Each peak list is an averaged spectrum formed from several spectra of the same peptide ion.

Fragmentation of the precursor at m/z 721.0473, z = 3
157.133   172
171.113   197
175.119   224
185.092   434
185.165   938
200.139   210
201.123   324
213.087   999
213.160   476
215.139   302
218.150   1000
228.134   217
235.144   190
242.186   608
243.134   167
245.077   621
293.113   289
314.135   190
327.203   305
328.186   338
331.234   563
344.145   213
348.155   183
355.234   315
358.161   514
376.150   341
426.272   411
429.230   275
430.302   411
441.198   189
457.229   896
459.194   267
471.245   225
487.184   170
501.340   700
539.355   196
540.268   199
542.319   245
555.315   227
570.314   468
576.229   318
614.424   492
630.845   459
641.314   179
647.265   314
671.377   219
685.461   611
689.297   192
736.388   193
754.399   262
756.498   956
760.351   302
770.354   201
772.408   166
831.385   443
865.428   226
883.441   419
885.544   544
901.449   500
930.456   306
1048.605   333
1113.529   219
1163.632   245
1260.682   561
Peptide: LVDEITTEPDYEAALAVLKA
Confidence: high, 99%
Modifications: none
Matched intensity: 78%
Organism: Escherichia coli
Order taken from the database: L1-V2, K19-A20
What each peak is:
157.133   172 <unknown>
171.113   197 <int(AV)>
175.119   224 <unknown>
185.092   434 <int(PD-28)>
185.165   938 <a2>
200.139   210 <y2-18>
201.123   324 <y2-17>
213.087   999 <int(PD)>
213.160   476 <b2>
215.139   302 <int(IT)>
218.150   1000 <y2>
228.134   217 <unknown>
235.144   190 <unknown>
242.186   608 <int(LK)>
243.134   167 <int(EI)>
245.077   621 <int(DE)>
293.113   289 <int(YE)>
314.135   190 <unknown>
327.203   305 <int(AALA)>
328.186   338 <b3>
331.234   563 <y3>
344.145   213 <int(VDE)>
348.155   183 <unknown>
355.234   315 <int(ALAV)>
358.161   514 <int(DEI)>
376.150   341 <int(PDY)>
426.272   411 <unknown>
429.230   275 <a4>
430.302   411 <y4>
441.198   189 <unknown>
457.229   896 <b4>
459.194   267 <unknown>
471.245   225 <unknown>
487.184   170 <unknown>
501.340   700 <y5>
539.355   196 <unknown>
540.268   199 <unknown>
542.319   245 <a5>
555.315   227 <unknown>
570.314   468 <b5>
576.229   318 <int(PDYEA)>
614.424   492 <y6>
630.845   459 <y12^2>
641.314   179 <unknown>
647.265   314 <int(PDYEAA)>
671.377   219 <unknown>
685.461   611 <y7>
689.297   192 <unknown>
736.388   193 <unknown>
754.399   262 <b7-18>
756.498   956 <y8>
760.351   302 <unknown>
770.354   201 <unknown>
772.408   166 <b7>
831.385   443 <unknown>
865.428   226 <unknown>
883.441   419 <b8-18>
885.544   544 <y9>
901.449   500 <b8>
930.456   306 <unknown>
1048.605   333 <y10>
1113.529   219 <b10>
1163.632   245 <y11>
1260.682   561 <y12>

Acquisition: Sampled organism(s): Escherichia coli. Fragmentation | HCD.